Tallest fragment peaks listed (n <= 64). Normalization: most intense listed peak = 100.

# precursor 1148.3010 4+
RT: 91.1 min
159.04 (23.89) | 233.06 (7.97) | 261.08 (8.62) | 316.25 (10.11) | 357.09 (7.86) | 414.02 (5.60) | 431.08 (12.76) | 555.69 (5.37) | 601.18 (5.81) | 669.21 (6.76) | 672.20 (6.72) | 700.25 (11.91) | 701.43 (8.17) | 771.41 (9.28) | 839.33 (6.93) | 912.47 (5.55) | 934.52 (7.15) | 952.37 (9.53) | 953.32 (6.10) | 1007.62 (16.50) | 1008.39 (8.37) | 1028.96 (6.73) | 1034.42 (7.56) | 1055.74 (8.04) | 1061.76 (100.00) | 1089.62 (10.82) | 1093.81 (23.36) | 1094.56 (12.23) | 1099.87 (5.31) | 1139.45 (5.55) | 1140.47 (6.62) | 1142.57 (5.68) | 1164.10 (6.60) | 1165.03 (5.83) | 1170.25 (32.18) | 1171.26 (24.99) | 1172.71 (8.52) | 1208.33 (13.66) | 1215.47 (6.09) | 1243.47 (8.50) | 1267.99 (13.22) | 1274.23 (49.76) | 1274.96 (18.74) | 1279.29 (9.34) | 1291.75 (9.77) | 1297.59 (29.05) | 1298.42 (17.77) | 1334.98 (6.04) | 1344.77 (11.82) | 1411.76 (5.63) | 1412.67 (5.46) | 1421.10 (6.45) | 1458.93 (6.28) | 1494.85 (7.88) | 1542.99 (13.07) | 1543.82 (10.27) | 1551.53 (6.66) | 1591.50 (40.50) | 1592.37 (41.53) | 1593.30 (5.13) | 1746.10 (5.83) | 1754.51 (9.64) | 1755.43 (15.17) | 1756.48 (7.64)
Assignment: GLWEDVAPTLPDGHFDGILYDTYPLSEETWHTHQFNFIK as its M+1 isotope
How sure: 85%
Other candidates: -
Modifications: none
Formula: C215H298N50O63
Species: Homo sapiens
Observed mass: 4589.175 Da (M+1 peak)
Fragment annotation: immonium W at 159.04; y4++ at 261.08; b3 at 357.09; b5 at 601.18; b6 at 700.25; b7 at 771.41; y16++ at 1007.62; y8 at 1034.42; y18++ at 1139.45; y29+++ at 1170.25; y33+++ at 1297.59; y21++ at 1334.98; y11 at 1458.93; y25++ at 1551.53; y29++ at 1754.51

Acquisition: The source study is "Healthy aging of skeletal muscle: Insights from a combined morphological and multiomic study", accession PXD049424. The sample originates from Homo sapiens. Sample conditions: material: skeletal muscle biopsy; clinical group: healthy (no neuromuscular disorder); extract: whole tissue protein lysate, tryptic digest. enzyme=trypsin. The peptide ions were fragmented by HCD; the mass spectrometer was Orbitrap Fusion Lumos. Fragment masses are of low resolution, good to about 0.5 m/z.